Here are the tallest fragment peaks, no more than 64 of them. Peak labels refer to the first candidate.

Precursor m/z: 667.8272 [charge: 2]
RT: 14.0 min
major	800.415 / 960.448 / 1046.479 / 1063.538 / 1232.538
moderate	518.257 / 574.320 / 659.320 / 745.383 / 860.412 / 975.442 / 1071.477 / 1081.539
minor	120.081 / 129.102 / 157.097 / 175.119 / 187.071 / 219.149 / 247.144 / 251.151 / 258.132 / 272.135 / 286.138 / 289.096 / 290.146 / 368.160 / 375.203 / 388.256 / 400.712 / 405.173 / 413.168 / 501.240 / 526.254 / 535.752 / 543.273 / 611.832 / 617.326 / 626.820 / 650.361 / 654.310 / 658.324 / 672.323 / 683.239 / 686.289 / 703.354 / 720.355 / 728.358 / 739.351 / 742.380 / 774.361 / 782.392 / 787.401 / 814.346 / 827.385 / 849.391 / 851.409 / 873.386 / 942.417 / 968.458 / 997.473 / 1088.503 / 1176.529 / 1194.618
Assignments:
y1 +R	175.12
y6	739.35
y9 +PNL	1063.54
b2 +RD	272.14
b7	827.39
b5-NH3^2	290.15
parent-NH3^2	659.32
Assignment: RDPNLAC[Carbamidomethyl]VAYR [90%]
Modifications: carbamidomethylation on C7
Formula: C56H91N19O17S
Monoisotopic mass: 1333.6561 Da
Precursor error: -12.2 ppm
Cleavages seen: 4 of 10
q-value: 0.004
Neutral mass: 1333.640 Da
Residues whose order the peaks leave open: R1-D2, P3-L5, A6-C7, V8-Y10

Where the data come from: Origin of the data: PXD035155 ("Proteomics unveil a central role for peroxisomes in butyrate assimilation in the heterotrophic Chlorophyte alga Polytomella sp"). Species sampled: Polytomella sp. SAG 198.80. Recorded for this sample: strain: SAG 198.80; material: cells; medium: HAP medium with acetate (1 gC/L); time: exponential growth phase. Cleavage enzyme: trypsin. Run on Q Exactive HF.